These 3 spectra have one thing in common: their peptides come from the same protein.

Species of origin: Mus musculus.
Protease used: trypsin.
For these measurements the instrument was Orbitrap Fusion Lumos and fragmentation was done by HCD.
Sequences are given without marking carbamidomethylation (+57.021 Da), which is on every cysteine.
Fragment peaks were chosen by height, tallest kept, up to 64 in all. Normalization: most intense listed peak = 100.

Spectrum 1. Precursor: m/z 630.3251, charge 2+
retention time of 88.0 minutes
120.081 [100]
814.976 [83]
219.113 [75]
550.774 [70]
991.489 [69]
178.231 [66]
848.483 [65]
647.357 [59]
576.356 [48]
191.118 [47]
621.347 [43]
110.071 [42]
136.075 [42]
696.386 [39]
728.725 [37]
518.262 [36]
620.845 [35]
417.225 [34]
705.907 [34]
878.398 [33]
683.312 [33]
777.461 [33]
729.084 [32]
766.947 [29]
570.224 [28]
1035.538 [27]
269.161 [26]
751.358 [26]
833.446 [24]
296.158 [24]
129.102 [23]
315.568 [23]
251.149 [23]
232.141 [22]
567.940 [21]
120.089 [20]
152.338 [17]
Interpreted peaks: imm(H) = 110.071 | y2-H2O = 251.149 | y2 = 269.161 | b3 = 296.158 | y6 2+ = 417.225 | y8 2+ = 518.262 | y5 = 647.357 | y6 = 833.446 | b7 = 878.398 | b8 = 991.489 | y8 = 1035.538
Proposed sequence: (pyro)-QIAMWHQLHL
Reliability: confident

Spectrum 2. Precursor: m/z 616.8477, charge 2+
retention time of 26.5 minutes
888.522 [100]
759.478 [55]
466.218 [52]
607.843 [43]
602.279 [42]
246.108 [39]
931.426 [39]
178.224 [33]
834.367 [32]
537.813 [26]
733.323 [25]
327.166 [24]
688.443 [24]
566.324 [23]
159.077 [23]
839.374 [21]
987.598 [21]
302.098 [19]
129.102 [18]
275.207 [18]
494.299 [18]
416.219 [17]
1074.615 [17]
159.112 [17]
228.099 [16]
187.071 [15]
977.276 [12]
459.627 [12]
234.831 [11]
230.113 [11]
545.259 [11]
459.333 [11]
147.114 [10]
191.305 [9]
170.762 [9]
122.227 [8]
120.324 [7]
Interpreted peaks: y1-H2O = 129.102 | y1 = 147.114 | b2 = 159.077 | b3-H2O = 228.099 | int QT = 230.113 | b3 = 246.108 | y2 = 275.207 | b4-H2O = 327.166 | y4 = 459.333 | y9 2+ = 494.299 | y10 2+ = 537.813 | b6 = 545.259 | y11 2+ = 566.324 | precursor-H2O 2+ = 607.843 | y6 = 688.443 | y7 = 759.478 | y8 = 888.522 | y9 = 987.598 | y10 = 1074.615
Proposed sequence: TGSVEAQTALKK
Reliability: confident
Likely interfering peptide: ADDPTMGEGPDK [z=2] - b2 = 187.071 | b3 = 302.098 | y4 = 416.219 | y6 = 602.279 | y7 = 733.323 | y8 = 834.367 | y9 = 931.426

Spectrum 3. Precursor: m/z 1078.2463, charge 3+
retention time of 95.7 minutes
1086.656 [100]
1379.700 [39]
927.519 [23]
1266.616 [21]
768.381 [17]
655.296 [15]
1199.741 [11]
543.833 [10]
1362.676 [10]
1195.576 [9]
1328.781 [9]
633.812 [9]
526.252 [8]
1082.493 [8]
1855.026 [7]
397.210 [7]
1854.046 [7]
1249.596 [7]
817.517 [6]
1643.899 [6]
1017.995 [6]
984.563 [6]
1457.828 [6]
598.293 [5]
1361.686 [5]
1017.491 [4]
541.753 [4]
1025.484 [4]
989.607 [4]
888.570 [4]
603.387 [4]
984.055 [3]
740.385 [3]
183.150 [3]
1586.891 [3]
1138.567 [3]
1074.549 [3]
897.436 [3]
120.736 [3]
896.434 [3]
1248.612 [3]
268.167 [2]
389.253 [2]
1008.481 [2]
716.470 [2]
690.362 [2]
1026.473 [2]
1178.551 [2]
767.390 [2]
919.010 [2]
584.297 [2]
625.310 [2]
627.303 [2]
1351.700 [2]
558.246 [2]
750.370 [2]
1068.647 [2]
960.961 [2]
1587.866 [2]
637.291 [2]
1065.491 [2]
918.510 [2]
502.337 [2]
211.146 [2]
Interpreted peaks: int LP-CO = 183.150 | int LP = 211.146 | int PLG = 268.167 | y3 = 389.253 | int PLGE = 397.210 | y4 = 502.337 | int PLGEE = 526.252 | b9 2+ = 541.753 | y10 2+ = 543.833 | b10 2+ = 598.293 | y5 = 603.387 | b11 2+ = 633.812 | int PLGEEE = 655.296 | b12 2+ = 690.362 | y6 = 716.470 | b6-NH3 = 750.370 | b6 = 767.390 | y7 = 817.517 | b7 = 896.434 | b7 iso1 = 897.436 | y17-H2O 2+ = 918.510 | y17-NH3 2+ = 919.010 | y17 2+ = 927.519 | y18 2+ = 984.055 | y18 2+ iso1 = 984.563 | y9 = 989.607 | b18-H2O 2+ = 1008.481 | b18 2+ = 1017.491 | b18 2+ iso1 = 1017.995 | b8 = 1025.484 | y10-H2O = 1068.647 | b9 = 1082.493 | y10 = 1086.656 | b10-NH3 = 1178.551 | b10 = 1195.576 | y11 = 1199.741 | b11-H2O = 1248.612 | b11-NH3 = 1249.596 | b11 = 1266.616 | y12 = 1328.781 | a12 = 1351.700 | b12-H2O = 1361.686 | b12-NH3 = 1362.676 | b12 = 1379.700 | y13 = 1457.828 | y14 = 1586.891 | y15 = 1643.899 | y17 = 1854.046
Proposed sequence: QLHTTWEEGLALPLGEEELPTATLTLTLR
Reliability: confident

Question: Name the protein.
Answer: Synaptotagmin-13 (Syt13, Q9EQT6).

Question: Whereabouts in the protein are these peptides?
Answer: TGSVEAQTALKK (203-214), QLHTTWEEGLALPLGEEELPTATLTLTLR (216-244), QIAMWHQLHL (417-426).

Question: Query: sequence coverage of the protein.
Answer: 51 of 426 residues covered (12%).